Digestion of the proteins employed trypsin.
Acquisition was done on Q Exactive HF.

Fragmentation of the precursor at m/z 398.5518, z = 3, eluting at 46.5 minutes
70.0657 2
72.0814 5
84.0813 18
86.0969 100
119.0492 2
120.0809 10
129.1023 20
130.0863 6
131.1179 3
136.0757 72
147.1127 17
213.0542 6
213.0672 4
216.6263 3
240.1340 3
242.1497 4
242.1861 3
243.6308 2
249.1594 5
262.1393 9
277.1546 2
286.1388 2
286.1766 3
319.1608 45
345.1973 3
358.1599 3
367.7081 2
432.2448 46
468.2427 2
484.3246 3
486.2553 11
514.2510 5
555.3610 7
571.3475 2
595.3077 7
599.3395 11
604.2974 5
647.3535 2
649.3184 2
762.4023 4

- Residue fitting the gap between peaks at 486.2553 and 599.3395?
  The step is 113.0842; leucine or isoleucine (L/I) has residue mass 113.0841 and matches it.

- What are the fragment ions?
  147.1127 y1 +K | 262.1393 y2 +D | 319.1608 y3 +G | 432.2448 y4 +L | 216.6263 y4(2+) | 595.3077 y5 +Y | 242.1861 b2 +IK | 486.2553 b4 +ED | 243.6308 b4(2+) | 599.3395 b5 +L | 762.4023 b6 +Y | 129.1023 y1-H2O | 130.0863 y1-NH3 | 468.2427 b4-H2O | 571.3475 a5 | 249.1594 internal LY-CO | 277.1546 internal LY | 286.1388 internal LGD | 358.1599 internal EDL | 84.0813 K-NH3 immonium | 86.0969 L/I immonium | 136.0757 Y immonium

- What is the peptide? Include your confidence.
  {"IKEDLYLGDK": "very strong, 99%"}

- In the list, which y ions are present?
  y1, y2, y3, y4 and y5.